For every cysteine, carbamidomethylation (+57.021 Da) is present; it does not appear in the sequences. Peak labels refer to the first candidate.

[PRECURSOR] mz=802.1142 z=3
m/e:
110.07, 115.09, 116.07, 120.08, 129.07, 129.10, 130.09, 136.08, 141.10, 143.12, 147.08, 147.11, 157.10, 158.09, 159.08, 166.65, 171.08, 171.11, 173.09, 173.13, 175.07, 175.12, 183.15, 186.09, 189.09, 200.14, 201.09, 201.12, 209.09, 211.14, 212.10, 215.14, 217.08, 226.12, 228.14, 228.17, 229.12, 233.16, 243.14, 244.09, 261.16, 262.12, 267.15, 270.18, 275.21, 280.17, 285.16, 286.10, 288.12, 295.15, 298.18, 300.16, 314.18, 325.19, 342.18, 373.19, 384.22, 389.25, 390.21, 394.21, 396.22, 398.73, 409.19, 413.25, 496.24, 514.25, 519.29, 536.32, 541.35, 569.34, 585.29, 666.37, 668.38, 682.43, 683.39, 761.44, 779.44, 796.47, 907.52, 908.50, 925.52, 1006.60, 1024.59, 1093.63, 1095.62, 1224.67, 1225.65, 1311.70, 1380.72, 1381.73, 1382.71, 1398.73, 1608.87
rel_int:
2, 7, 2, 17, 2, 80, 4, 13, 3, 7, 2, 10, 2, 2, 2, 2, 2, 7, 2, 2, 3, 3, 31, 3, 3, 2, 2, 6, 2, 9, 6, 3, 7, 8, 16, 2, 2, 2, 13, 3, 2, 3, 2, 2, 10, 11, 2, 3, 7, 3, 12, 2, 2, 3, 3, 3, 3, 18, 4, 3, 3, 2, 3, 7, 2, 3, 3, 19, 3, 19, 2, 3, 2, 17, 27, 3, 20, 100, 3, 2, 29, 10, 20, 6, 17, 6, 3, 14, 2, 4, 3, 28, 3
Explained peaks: no assignments
Proposed sequence: unassigned
Neutral mass: 2403.321 Da

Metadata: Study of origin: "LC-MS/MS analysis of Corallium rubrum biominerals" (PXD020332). This sample is of Corallium rubrum origin. Experimental condition: material: axial skeleton; extract: insoluble organic matrix (acetic acid insoluble); setting: aquarium-cultured colonies, 18 °C seawater. Protease: trypsin. Instrument = Q Exactive HF.